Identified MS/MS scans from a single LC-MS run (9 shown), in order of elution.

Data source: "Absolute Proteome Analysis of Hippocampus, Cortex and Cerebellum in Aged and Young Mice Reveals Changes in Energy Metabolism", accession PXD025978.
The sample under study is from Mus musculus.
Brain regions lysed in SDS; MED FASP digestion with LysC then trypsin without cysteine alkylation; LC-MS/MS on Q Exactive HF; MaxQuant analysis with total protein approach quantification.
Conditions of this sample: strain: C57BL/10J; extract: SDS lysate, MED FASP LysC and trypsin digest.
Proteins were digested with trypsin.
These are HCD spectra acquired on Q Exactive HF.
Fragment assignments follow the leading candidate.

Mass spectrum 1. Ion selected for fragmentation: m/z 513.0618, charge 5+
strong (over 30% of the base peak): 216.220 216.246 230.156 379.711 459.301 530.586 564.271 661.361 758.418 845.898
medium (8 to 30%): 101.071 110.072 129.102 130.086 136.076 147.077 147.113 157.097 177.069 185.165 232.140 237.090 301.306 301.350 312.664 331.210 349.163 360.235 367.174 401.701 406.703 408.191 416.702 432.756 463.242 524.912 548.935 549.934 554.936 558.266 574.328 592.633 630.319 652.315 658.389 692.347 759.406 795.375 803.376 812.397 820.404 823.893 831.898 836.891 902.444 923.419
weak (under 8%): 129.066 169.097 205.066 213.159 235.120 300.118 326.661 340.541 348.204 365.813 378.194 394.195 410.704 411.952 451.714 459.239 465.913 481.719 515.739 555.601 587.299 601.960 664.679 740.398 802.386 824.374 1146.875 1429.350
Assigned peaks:
  101.071 Q immonium
  110.072 H immonium
  129.102 y1-H2O
  130.086 y1-NH3
  136.076 Y immonium
  147.077 a2
  147.113 y1
  157.097 int(VG)
  230.156 y4++
  235.120 int(PH)
  300.118 int(PSD)
  326.661 b6++
  360.235 y3
  379.711 y7++
  408.191 b7++
  451.714 b8++
  459.301 y4
  515.739 b9++
  530.586 b14+++
  564.271 b15+++
  574.328 y5
  601.960 b16+++
  652.315 b6
  661.361 y6
  740.398 y7-H2O
  758.418 y7
  795.375 b14++
  836.891 b15-H2O++
  845.898 b15++
  902.444 b16++
Best candidate: SSSRPHYSQTTRSNTLPSDVGRK
Estimated confidence: 99%
Also possible: none in contention
Intensity explained: 47%
Protein: Glutamate receptor-interacting protein 1 (Grip1, Q925T6)

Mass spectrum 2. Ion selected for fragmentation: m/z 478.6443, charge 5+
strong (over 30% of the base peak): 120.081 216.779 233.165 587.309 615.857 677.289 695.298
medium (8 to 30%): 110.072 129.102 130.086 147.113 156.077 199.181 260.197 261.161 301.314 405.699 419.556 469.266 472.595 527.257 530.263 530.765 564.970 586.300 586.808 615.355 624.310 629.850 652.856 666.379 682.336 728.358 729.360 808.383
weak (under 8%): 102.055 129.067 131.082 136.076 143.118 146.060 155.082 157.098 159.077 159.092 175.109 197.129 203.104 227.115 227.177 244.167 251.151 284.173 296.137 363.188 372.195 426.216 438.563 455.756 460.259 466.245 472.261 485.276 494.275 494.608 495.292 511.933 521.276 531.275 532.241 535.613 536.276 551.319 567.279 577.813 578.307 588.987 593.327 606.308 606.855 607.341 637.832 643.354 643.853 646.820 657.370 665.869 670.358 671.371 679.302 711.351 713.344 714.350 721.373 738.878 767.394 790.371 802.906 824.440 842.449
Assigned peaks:
  102.055 E immonium
  110.072 H immonium
  129.102 y1-H2O
  130.086 y1-NH3
  131.082 y2++
  147.113 y1
  159.092 W immonium
  511.933 y14+++
  530.263 y4-H2O
  535.613 y15+++
  586.300 b6
  606.308 b15++
  646.820 y11++
  682.336 y12++
  714.350 b8
  738.878 y13++
  767.394 y14++
  802.906 y15++
Best candidate: DRAATAAGAAGLAGGHHREAWTNK
Estimated confidence: 90%
Also possible: none in contention
Intensity explained: 16%
Protein: General transcription factor IIE subunit 1 (Gtf2e1, Q9D0D5)

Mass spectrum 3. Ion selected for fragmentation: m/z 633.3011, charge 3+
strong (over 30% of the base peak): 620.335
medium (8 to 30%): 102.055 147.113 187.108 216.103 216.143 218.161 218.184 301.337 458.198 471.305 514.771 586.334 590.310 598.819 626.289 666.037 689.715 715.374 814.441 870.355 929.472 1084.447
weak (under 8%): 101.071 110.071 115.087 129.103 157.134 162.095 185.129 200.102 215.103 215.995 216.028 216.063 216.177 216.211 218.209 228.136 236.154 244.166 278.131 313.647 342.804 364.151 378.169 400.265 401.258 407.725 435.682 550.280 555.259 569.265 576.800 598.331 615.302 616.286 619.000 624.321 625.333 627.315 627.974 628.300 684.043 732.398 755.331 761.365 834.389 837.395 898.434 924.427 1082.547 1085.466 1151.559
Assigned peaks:
  102.055 E immonium
  129.103 y1-H2O
  147.113 y1
  236.154 y4++
  278.131 b5++
  313.647 b6++
  378.169 b7++
  400.265 y3
  407.725 y7++
  435.682 b8++
  458.198 b4
  471.305 y4
  514.771 y9++
  555.259 b5
  586.334 y5
  626.289 b6
  628.300 y11-NH3++
  715.374 y6
  755.331 b7
  814.441 y7
  870.355 b8
  929.472 y8
  1084.447 b10
Best candidate: RADDPAEDVDVEDAPRK
Estimated confidence: 99%
Also possible: none in contention
Intensity explained: 36%
Protein: Histone-lysine N-methyltransferase NSD2 (Nsd2, Q8BVE8)

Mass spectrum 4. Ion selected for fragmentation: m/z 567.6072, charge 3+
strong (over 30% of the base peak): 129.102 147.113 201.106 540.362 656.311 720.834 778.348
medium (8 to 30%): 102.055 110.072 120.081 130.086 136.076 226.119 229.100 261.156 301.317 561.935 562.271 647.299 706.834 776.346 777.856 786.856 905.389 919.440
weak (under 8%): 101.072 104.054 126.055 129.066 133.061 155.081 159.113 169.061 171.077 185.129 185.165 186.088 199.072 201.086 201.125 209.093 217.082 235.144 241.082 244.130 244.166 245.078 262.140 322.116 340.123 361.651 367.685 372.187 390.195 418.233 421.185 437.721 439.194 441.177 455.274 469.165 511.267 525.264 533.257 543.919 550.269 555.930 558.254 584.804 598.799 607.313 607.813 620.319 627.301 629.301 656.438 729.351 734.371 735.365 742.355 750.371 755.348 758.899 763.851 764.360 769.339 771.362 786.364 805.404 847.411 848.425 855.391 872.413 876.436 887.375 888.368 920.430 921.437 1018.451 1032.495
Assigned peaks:
  102.055 E immonium
  104.054 M immonium
  120.081 F immonium
  129.102 y1-H2O
  130.086 y1-NH3
  136.076 Y immonium
  147.113 y1
  244.130 y2-NH3
  261.156 y2
  367.685 b5++
  372.187 y3-H2O
  390.195 y3
  525.264 b8++
  561.935 prec-NH3+++
  562.271 prec-NH3+++ M+1
  598.799 b9++
  656.311 b10++
  720.834 b11++
  769.339 b12-NH3++
  777.856 b12++
  805.404 b6
  1032.495 b8-NH3
Best candidate: YERERAMLFDENK
Estimated confidence: 99%
Also possible: none in contention
Intensity explained: 41%
Protein: Serine/threonine-protein kinase MRCK beta (Cdc42bpb, Q7TT50)

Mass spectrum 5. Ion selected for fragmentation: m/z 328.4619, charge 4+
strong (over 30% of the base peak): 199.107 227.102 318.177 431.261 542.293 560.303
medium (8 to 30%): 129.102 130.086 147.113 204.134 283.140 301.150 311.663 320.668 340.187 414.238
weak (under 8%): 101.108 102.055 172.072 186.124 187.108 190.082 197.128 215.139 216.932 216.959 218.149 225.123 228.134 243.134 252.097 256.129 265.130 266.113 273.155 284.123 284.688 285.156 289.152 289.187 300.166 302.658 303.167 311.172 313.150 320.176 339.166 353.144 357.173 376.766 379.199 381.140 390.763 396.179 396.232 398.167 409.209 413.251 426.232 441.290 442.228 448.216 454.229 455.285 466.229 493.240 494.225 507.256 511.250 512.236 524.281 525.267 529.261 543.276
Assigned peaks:
  101.108 K immonium
  102.055 E immonium
  129.102 y1-H2O
  130.086 y1-NH3
  147.113 y1
  218.149 y2
  284.688 b5++
  289.187 y3
  390.763 b7++
  455.285 b8++
Best candidate: LRAARLVEIAAK
Estimated confidence: 90%
Also possible: none in contention
Intensity explained: 11%

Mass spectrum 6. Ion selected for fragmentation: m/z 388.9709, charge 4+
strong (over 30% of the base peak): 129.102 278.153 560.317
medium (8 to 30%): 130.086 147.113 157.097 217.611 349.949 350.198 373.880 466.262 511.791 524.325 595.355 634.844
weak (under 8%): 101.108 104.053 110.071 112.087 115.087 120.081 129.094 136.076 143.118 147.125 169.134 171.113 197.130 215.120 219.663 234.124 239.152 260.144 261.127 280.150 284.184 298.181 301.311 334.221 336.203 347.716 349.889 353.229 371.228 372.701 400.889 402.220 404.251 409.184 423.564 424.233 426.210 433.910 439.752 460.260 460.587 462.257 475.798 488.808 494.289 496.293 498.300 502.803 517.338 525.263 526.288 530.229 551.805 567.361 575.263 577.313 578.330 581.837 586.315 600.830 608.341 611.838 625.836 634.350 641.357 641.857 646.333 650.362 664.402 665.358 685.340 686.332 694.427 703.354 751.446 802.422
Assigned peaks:
  101.108 K immonium
  104.053 M immonium
  112.087 R-NH3 immonium
  129.102 a2
  130.086 y1-NH3
  147.113 y1
  157.097 b2
  169.134 int(VP-CO)
  197.130 int(VP)
  260.144 y2-H2O
  261.127 y2-NH3
  278.153 y2
  349.949 y12++++
  350.198 y12++++ M+1
  353.229 int(PVR)
  400.889 y10+++
  426.210 int(GPRD)
  433.910 y11+++
  466.262 y12+++
  494.289 b10-NH3++
  498.300 int(VRLE)
  502.803 b10++
  595.355 int(PVRLE)
  600.830 y10++
  641.357 y11-H2O++
  641.857 y11-NH3++
  646.333 y5
  650.362 y11++
  685.340 y6-H2O
  686.332 y6-NH3
  694.427 int(PVRLEV)
  703.354 y6
  751.446 b7
  802.422 y7
Best candidate: GVPVRLEVGPRDMK
Estimated confidence: 99%
Also possible: none in contention
Intensity explained: 52%
Protein: Bifunctional glutamate/proline--tRNA ligase (Eprs1, Q8CGC7)

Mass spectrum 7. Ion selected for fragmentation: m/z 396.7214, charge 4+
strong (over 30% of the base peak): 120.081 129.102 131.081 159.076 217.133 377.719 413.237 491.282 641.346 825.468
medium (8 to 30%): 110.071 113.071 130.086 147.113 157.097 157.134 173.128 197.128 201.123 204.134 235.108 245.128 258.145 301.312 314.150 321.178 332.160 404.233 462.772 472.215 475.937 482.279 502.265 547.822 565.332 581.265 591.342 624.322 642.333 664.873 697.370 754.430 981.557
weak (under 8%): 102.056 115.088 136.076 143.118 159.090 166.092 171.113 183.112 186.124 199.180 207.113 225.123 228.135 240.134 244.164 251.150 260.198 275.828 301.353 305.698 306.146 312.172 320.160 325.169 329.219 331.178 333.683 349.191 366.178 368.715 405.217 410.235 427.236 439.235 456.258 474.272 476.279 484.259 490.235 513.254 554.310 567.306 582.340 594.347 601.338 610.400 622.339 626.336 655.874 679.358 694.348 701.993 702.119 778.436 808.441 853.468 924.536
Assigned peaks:
  110.071 H immonium
  120.081 F immonium
  129.102 y1-H2O
  130.086 y1-NH3
  131.081 a2
  143.118 int(LG-CO)
  147.113 y1
  157.097 int(GV)
  159.076 b2
  171.113 int(LG)
  173.128 int(SL-CO)
  183.112 int(SL-H2O)
  186.124 y2-H2O
  201.123 int(SL)
  204.134 y2
  207.113 int(FS-CO)
  217.133 int(PF-CO)
  228.135 a3
  235.108 int(FS)
  240.134 int(SLG-H2O)
  245.128 int(PF)
  258.145 int(SLG)
  275.828 y8+++
  312.172 y6-H2O++
  314.150 int(PFS-H2O)
  321.178 y6++
  332.160 int(PFS)
  368.715 y7-H2O++
  377.719 y7++
  404.233 y8-H2O++
  413.237 y8++
  462.772 y9++
  472.215 b5-H2O
  475.937 y14+++
  482.279 y10-H2O++
  491.282 y10++
  502.265 int(PFSLG)
  547.822 y11++
  554.310 y5
  582.340 y12-H2O++
  591.342 y12++
  622.339 b13++
  624.322 y6-NH3
  641.346 y6
  655.874 y13-H2O++
  664.873 y13++
  754.430 y7
  808.441 y8-NH3
  825.468 y8
  924.536 y9
  981.557 y10
Best candidate: GTPFSLGVALSRGHGK
Estimated confidence: 99%
Also possible: none in contention
Intensity explained: 76%
Protein: Voltage-dependent calcium channel subunit alpha-2/delta-3 (Cacna2d3, Q9Z1L5)

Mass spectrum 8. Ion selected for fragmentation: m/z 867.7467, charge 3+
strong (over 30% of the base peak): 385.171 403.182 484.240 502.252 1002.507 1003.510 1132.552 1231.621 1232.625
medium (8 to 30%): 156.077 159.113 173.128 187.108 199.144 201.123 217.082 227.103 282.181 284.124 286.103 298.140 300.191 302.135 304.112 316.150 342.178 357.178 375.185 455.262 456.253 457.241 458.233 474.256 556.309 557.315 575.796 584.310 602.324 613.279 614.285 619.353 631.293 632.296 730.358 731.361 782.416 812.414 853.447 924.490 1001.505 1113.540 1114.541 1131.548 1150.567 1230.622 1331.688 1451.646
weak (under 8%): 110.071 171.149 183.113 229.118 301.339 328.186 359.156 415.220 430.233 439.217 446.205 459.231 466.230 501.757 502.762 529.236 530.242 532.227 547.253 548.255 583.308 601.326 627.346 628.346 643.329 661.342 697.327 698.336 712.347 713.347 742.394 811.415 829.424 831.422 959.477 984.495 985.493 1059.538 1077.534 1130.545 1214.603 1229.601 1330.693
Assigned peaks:
  159.113 a2
  187.108 b2
  284.124 b3-H2O
  302.135 b3
  575.796 y11++
  602.324 y6-NH3
  619.353 y6
  782.416 y7
  853.447 y8
  924.490 y9
  1451.646 b13
Best candidate: VSDFGMSRVLEDDPEAAYTTRGGK
Estimated confidence: 90%
Also possible: none in contention
Intensity explained: 10%
Protein: Ephrin type-A receptor 4 (Epha4, Q03137)

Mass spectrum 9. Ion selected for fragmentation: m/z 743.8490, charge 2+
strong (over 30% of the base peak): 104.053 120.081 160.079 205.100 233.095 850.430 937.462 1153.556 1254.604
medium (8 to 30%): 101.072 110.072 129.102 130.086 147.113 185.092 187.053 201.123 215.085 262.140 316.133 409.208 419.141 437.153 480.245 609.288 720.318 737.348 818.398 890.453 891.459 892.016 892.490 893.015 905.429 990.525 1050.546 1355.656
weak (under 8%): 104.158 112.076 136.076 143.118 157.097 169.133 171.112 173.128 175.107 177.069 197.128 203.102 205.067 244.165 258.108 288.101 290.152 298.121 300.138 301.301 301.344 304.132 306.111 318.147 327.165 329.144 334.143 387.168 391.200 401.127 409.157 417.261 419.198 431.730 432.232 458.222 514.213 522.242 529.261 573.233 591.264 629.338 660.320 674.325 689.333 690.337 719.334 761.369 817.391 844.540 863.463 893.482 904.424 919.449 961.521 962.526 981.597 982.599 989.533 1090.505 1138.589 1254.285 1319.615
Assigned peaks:
  101.072 Q immonium
  104.053 M immonium
  120.081 F immonium
  129.102 y1-H2O
  130.086 y1-NH3
  147.113 y1
  173.128 int(IS-CO)
  175.107 int(TT-CO)
  185.092 int(TT-H2O)
  201.123 int(IS)
  203.102 int(TT)
  205.100 a2
  215.085 b2-H2O
  233.095 b2
  258.108 int(QE)
  262.140 y2
  288.101 int(TTC-H2O)
  300.138 int(TCI-H2O)
  304.132 int(CIS)
  306.111 int(TTC)
  316.133 b3-H2O
  318.147 int(TCI)
  329.144 int(QEA)
  334.143 b3
  391.200 y3-H2O
  409.157 a4
  409.208 y3
  419.141 b4-H2O
  419.198 int(TTCI)
  437.153 b4
  458.222 int(SLQE)
  480.245 y4
  609.288 y5
  719.334 y6-H2O
  720.318 y6-NH3
  737.348 y6
  850.430 y7
  919.449 y8-H2O
  937.462 y8
  1050.546 y9
  1153.556 y10
  1254.604 y11
  1355.656 y12
Best candidate: MTTCISLQEAFDK
Estimated confidence: 99%
Also possible: none in contention
Intensity explained: 65%
Protein: WD repeat-containing protein 7 (Wdr7, Q920I9)